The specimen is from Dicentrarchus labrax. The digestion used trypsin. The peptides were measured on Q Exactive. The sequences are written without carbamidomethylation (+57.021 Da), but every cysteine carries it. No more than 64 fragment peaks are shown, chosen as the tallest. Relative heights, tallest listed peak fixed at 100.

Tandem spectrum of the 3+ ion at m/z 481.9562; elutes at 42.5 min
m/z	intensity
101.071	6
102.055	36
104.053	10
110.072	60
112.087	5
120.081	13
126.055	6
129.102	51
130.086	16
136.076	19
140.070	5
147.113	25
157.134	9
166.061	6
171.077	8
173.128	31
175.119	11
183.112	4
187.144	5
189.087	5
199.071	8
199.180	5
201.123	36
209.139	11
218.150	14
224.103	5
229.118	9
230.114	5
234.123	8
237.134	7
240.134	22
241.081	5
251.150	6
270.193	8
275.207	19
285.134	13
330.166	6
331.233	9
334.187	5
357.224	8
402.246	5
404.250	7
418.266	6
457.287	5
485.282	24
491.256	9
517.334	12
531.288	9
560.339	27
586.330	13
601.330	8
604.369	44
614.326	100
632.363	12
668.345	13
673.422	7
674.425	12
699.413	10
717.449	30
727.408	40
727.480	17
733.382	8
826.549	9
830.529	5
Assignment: RISQELLSLEKK
ID confidence: secure
Theoretical neutral mass: 1442.8457 Da
Error: +0.8 ppm
Share of listed intensity explained: 48%
Neutral mass: 1442.847 Da
Stretches of unproven order: R1-I2
Assigned peaks:
101.071 Imm-Q
102.055 Imm-E
112.087 Imm-R-NH3
129.102 y1-H2O
130.086 y1-NH3
147.113 y1
270.193 b2
275.207 y2
330.166 int SLE
357.224 b3
404.250 y3
457.287 a4
485.282 b4
517.334 y4
586.330 a5
604.369 y5
614.326 b5
699.413 a6
717.449 y6
727.408 b6
830.529 y7